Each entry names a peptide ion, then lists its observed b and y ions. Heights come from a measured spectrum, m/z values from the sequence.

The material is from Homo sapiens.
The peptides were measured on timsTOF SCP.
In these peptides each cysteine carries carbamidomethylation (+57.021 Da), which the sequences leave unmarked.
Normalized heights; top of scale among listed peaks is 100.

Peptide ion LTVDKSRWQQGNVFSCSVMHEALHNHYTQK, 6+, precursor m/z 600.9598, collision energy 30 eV
275.171	71	y2+
520.767	54	y8++
539.282	29	y4+
557.329	17	b5+
621.833	22	b10++
650.344	65	b11++
676.341	49	y5+
689.337	50	y11++
707.365	100	b12++
754.857	74	y12++
756.900	51	b13++
790.384	25	y6+
800.462	14	b7+
804.391	59	y13++
847.907	34	y14++
927.443	12	y7+
971.438	30	y16++

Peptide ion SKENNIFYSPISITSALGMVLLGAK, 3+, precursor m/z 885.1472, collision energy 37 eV
451.281	100	y9++
501.340	10	y5+
600.408	61	y6+
686.347	95	b6+
690.843	23	b12++
731.448	40	y7+
788.470	53	y8+
797.909	71	b14++
841.425	83	b15++
876.944	61	b16++
901.554	93	y9+
933.486	83	b17++
972.591	79	y10+
1077.051	62	b20++
1083.510	69	b9+

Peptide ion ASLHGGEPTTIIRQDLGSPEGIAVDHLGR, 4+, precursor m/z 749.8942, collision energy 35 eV
409.219	60	b4+
440.754	100	y8++
466.241	73	b5+
582.312	51	y11++
597.310	73	y5+
652.305	73	b7+
696.379	37	y6+
767.416	9	y7+
873.960	60	b17++
1059.035	61	b21++
1066.564	53	y10+

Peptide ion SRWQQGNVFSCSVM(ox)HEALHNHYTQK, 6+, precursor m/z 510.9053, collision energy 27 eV
244.140	10	b2+
275.171	27	y2+
279.643	17	b4++
343.672	29	b5++
372.183	30	b6++
376.219	19	y3+
395.696	30	y6++
429.204	46	b7++
430.220	72	b3+
464.225	30	y7++
478.738	65	b8++
520.767	30	y8++
539.282	19	y4+
552.273	26	b9++
556.286	22	y9++
558.278	100	b4+
595.789	38	b10++
620.807	33	y10++
676.341	17	y5+
686.337	43	b5+
689.337	53	y11++
719.320	11	b12++
743.358	24	b6+
762.854	23	y12++
768.854	14	b13++
790.384	44	y6+
812.388	16	y13++
842.372	22	b14++
855.904	44	y14++
857.401	72	b7+
927.443	19	y7+
935.920	15	y15++
956.470	5	b8+
979.436	12	y16++
1040.527	13	y8+
1103.538	16	b9+
1111.564	15	y9+
1240.607	15	y10+

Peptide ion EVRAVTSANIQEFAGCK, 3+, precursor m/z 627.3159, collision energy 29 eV
307.143	14	y2+
356.160	24	y6++
364.165	28	y3+
385.219	6	b3+
407.725	33	b8++
420.189	22	y7++
435.202	91	y4+
456.257	32	b4+
464.746	24	b9++
476.731	37	y8++
521.288	55	b10++
533.753	37	y9++
555.325	24	b5+
569.271	24	y10++
582.270	100	y5+
585.317	18	b11++
649.839	30	b12++
656.373	37	b6+
711.313	74	y6+
723.373	9	b13++
743.405	25	b7+
814.442	32	b8+
826.415	7	y15++
839.372	97	y7+
928.485	78	b9+
952.456	13	y8+
1041.569	6	b10+
1066.499	19	y9+
1137.536	7	y10+
1169.627	10	b11+
1298.670	3	b12+

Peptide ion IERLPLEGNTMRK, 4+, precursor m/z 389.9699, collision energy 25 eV
399.235	100	b3+
434.254	57	y3+
474.750	43	y8++
512.319	48	b4+
523.277	36	y9++
535.302	24	y4+
609.372	44	b5+
649.345	60	y5+
706.366	39	y6+
722.456	40	b6+
835.409	33	y7+
948.493	30	y8+

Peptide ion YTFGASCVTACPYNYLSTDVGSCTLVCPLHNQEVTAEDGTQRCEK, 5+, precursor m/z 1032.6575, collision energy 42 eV
265.118	30	b2+
412.187	17	b3+
436.186	33	y3+
439.711	66	y7++
469.208	22	b4+
497.225	11	y8++
540.245	72	b5+
561.746	27	y9++
592.287	4	y4+
597.264	20	y10++
627.277	33	b6+
647.788	19	y11++
697.322	15	y12++
720.346	9	y5+
761.844	21	y13++
787.308	24	b7+
821.393	19	y6+
825.873	16	y14++
878.415	20	y7+
882.894	10	y15++
886.376	100	b8+
951.424	21	y16++
987.424	30	b9+
993.442	14	y8+
1056.492	28	y18++
1058.461	78	b10+
1122.484	15	y9+
1136.508	50	y19++
1186.042	31	y20++
1193.521	15	y10+
1218.492	55	b11+
1242.584	31	y21++
1293.108	25	y22++
1294.569	14	y11+
1373.123	22	y23++
1445.150	18	y25++
1478.608	12	b13+
1494.684	16	y26++
1552.198	13	y27++
1592.651	11	b14+
1602.721	12	y28++

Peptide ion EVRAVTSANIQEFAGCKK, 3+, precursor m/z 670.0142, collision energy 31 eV
456.257	100	b4+
555.325	61	b5+
656.373	86	b6+
710.365	49	y6+
743.405	68	b7+
814.442	34	b8+
839.408	83	y7+
928.485	73	b9+
967.467	63	y8+

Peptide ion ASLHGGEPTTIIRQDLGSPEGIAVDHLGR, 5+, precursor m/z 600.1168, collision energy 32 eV
345.224	10	y3+
466.241	40	b5+
482.283	71	y4+
533.786	88	y10++
597.310	65	y5+
652.305	38	b7+
654.339	61	y13++
696.379	40	y6+
767.416	55	y7+
880.500	41	y8+
917.476	100	b18++
1066.564	31	y10+